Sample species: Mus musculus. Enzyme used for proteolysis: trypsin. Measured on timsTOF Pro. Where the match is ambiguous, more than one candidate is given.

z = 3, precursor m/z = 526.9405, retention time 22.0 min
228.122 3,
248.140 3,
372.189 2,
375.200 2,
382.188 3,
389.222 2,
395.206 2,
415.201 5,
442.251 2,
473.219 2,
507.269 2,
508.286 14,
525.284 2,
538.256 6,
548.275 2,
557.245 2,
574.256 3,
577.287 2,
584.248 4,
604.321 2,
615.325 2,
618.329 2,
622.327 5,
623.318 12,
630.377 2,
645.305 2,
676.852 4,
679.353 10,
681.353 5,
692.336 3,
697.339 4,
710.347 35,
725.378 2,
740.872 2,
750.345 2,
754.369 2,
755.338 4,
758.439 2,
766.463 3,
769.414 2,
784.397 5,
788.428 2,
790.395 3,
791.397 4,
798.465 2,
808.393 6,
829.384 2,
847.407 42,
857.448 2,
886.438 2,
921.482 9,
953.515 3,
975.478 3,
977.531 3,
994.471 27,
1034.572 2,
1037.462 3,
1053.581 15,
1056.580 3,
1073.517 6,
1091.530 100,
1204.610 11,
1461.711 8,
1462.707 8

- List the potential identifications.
  * VQFIPFHSDLGYR 99%

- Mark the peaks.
  395.206	y3
508.286	y4
623.318	y5
710.347	y6
847.407	y7
994.471	y8
1091.530	y9
1204.610	y10
375.200	b3
692.336	y6-H2O
829.384	y7-H2O
415.201	y7-H2O^2
1073.517	y9-H2O
1461.711	y12-H2O
1462.707	y12-NH3
382.188	int. PFH
584.248	int. PFHSD
Likely also present: NSDRTPLVSVLLEGPPHSGK (4+, m/z 526.54): b5 574.256, y6 622.327, y7 679.353, b7 784.397, y8 808.393, y9 921.482